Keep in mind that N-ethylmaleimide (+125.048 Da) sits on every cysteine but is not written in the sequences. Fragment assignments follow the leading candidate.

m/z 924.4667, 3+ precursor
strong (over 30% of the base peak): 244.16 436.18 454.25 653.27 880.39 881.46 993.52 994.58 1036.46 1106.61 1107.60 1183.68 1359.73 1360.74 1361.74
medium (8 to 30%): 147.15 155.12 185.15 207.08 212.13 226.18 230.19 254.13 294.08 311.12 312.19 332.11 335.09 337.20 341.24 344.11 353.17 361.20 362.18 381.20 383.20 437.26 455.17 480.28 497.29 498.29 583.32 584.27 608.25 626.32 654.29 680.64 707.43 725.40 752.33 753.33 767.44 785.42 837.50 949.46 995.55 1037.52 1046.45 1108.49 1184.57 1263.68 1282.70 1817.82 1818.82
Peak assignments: 147.15 [y1 +K]; 244.16 [y2 +P]; 381.20 [y3 +H]; 480.28 [y4 +V]; 707.43 [y7 +GGL]; 949.46 [y9 +NQ]; 1036.46 [y10 +S]; 1183.68 [y11 +F]; 1282.70 [y12 +V]; 1817.82 [y16]; 230.19 [b2 +QT]; 226.18 [y2-18]; 212.13 [b2-18]; 311.12 [b3-18]; 383.20 [b4-17]; 497.29 [b5-18]; 626.32 [b6-17]; 725.40 [b7-17]; 993.52 [b10-18]; 837.50 [y14^2 or b8-18]; 994.58 [b10-18 iso1]; 1037.52 [y10 iso1]; 1184.57 [y11 iso1]; 1818.82 [y16 iso1]
Likeliest peptide: QTVADQVLVGSYCVFSNQGGLVHPK 0.99
Modified residues: only the fixed ones
Formula: C123H191N33O38S
Precursor mass error: +1.2 ppm
Share of listed intensity explained: 31%
Precursor neutral mass: 2770.378 Da
Order not shown by the fragments: Q1-T2, V3-V9, G10-C13, N17-Q18, G19-L21

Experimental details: The study's record names Homo sapiens and Mus musculus. The sample: extract: in-gel tryptic digest. The protease here was trypsin. Fragmentation by HCD; spectra measured on Orbitrap Fusion Lumos. MS2 resolution: low (0.5 m/z tolerance).